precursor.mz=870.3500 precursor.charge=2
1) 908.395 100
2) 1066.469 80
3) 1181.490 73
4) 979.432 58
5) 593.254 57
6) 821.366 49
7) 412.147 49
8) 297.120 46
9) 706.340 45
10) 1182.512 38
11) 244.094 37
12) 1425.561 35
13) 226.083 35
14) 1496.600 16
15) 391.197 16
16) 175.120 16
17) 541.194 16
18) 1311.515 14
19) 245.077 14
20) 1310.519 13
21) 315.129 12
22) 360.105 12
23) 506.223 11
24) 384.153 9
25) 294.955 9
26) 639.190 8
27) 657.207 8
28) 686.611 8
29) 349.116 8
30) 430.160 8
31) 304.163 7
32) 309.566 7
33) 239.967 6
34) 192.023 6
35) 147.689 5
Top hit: ENADEDSASDLSDSER
Certainty: very strong
PTMs: none; Matched intensity: 89%; Protein: Protein FAM217B (FAM217B, Q9NTX9)
What each peak is: y1 = 175.12, b2-H2O = 226.08, b2 = 244.09, internal DE = 245.08, b3-H2O = 297.12, y2 = 304.16, b3 = 315.13, internal DED = 360.11, y3 = 391.20, b4-H2O = 412.15, b4 = 430.16, y4 = 506.22, b5-H2O = 541.19, y5 = 593.25, b6-NH3 = 657.21, y6 = 706.34, y7 = 821.37, y8 = 908.40, y9 = 979.43, y10 = 1066.47, y11 = 1181.49, y12 = 1310.52, y12 M+1 = 1311.52, y13 = 1425.56, y14 = 1496.60

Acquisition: The sample was sourced from Homo sapiens. Digestion enzyme: trypsin. The technique used to fragment the peptides was HCD.